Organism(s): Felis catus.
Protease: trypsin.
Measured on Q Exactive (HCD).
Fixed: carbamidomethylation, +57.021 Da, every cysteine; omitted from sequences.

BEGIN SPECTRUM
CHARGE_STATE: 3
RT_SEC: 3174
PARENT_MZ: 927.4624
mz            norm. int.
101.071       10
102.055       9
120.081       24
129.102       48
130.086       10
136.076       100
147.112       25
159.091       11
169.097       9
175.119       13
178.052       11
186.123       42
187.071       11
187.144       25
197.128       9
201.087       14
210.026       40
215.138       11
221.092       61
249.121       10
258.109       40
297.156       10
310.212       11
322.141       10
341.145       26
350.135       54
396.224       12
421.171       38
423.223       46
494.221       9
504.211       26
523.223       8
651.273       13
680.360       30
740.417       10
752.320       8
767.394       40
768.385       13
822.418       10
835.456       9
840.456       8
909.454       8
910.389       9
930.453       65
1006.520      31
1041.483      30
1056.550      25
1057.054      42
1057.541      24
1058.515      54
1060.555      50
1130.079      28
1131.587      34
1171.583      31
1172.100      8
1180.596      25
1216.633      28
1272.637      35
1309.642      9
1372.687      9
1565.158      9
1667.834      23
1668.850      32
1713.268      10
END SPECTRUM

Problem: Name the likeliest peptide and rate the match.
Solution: YGEATFTGTGKPAQVTIQYSGTVFEK
Estimated probability: 99%

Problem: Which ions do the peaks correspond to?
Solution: 147.112 y(1) | 423.223 y(3) | 680.360 y(6) | 767.394 y(7) | 930.453 y(8) | 1058.515 y(9) | 1171.583 y(10) | 1272.637 y(11) | 1667.834 y(15) | 1056.550 y(20)^2 | 1130.079 y(21)^2 | 1180.596 y(22)^2 | 221.092 b(2) | 350.135 b(3) | 421.171 b(4) | 129.102 y(1)-H2O | 130.086 y(1)-NH3 | 1041.483 y(9)-NH3 | 1172.100 y(22)-NH3^2 | 504.211 b(5)-H2O | 651.273 b(6)-H2O | 752.320 b(7)-H2O | 910.389 b(9)-H2O | 322.141 a(3) | 169.097 int(PA) | 186.123 int(GK) | 187.071 int(GE) | 187.144 int(TI-CO) | 197.128 int(TI-H2O) | 201.087 int(EA) | 215.138 int(TI) | 249.121 int(TF) | 258.109 int(GEA) | 297.156 int(PAQ) | 396.224 int(PAQV) | 101.071 immonium Q | 102.055 immonium E | 120.081 immonium F | 136.076 immonium Y | 1057.054 y(20)^2 iso1 | 1668.850 y(15) iso1

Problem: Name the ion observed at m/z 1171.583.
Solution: That's y(10) at m/z 1171.583, in other words the last 10 residues (IQYSGTVFEK), charge 1+.

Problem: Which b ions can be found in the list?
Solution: b2, b3 and b4.